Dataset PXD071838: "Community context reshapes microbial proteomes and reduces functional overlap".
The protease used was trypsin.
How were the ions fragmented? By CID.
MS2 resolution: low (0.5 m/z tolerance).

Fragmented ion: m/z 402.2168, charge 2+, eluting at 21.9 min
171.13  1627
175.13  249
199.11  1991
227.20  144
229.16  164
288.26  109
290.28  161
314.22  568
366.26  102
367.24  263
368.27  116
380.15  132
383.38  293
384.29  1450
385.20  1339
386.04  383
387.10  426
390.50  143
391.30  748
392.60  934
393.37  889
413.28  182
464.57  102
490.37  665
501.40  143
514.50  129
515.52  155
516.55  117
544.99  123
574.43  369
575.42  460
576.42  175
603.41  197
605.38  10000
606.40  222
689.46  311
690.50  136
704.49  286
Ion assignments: 171.13 a2; 175.13 y1; 199.11 b2; 314.22 b3; 391.30 y3; 490.37 y4; 605.38 y5; 606.40 y5 isotope; 704.49 y6
Sequence: VVDVTDR
Confidence: 99%
Mods: none | Molecular formula: C33H58N10O13 | Theoretical neutral mass: 802.4185 Da | Precursor mass error: +0.7 ppm | Share of listed intensity explained: 63% | Cleavages seen: 5 of 6 | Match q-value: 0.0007 | Precursor neutral mass: 802.419 Da